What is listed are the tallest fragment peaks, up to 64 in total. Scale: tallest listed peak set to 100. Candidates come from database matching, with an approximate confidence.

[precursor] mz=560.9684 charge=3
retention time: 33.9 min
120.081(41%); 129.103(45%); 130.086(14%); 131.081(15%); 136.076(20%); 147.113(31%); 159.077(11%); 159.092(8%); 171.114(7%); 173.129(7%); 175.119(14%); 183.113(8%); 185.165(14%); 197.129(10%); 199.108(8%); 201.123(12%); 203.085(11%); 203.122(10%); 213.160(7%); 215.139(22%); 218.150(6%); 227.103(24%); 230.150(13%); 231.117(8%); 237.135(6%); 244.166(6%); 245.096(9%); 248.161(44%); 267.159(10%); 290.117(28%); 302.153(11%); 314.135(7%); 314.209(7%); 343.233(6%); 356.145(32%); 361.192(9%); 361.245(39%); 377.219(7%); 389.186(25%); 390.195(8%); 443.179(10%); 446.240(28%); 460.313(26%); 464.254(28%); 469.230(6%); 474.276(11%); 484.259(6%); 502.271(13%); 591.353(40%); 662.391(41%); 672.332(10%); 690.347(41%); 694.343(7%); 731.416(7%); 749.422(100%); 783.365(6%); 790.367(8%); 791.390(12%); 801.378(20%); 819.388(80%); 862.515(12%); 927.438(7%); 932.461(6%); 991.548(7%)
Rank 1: KTFSPEEISAMVLTK (confidence 0.99)
Modified residues: none | Molecular formula: C75H125N17O24S | Monoisotopic mass: 1679.8804 Da | Precursor mass error: +1.8 ppm | Intensity explained: 85% | Bond coverage: 12 of 14 | Residues the ladder does not order: K1-T2, P5-E6
Peaks accounted for:
ion	m/z
y(7)	749.422
b(7)	819.388
y(1)-H2O	129.103
y(2)	248.161
b(6)	690.347
immonium F	120.081
y(6)	662.391
y(5)	591.353
y(3)	361.245
int(PEE)	356.145
y(1)	147.113
b(4)	464.254
b(4)-H2O	446.240
int(SAM)	290.117
y(4)	460.313
int(SAMV)	389.186
int(PE)	227.103
int(LT)	215.139
b(7)-H2O	801.378
int(SA-CO)	131.081
y(1)-NH3	130.086
int(VL-CO)	185.165
b(2)	230.150
int(IS)	201.123
a(7)	791.390
y(8)	862.515
int(AM)	203.085
int(AMV)	302.153
int(SA)	159.077
int(LT-H2O)	197.129
int(MV-CO)	203.122
b(6)-H2O	672.332
int(SPEE)	443.179
int(MV)	231.117
int(PE-CO)	199.108
int(IS-H2O)	183.113
int(SPE)	314.135
int(VL)	213.160
int(VLT)	314.209
b(3)	377.219
int(IS-CO)	173.129
y(9)	991.548
y(7)-H2O	731.416
int(PEEI)	469.230
y(3)-H2O	343.233

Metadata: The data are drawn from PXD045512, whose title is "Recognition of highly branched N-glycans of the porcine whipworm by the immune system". Taxon: Trichuris suis. Enzyme used for proteolysis: trypsin. Spectrometer: Q Exactive.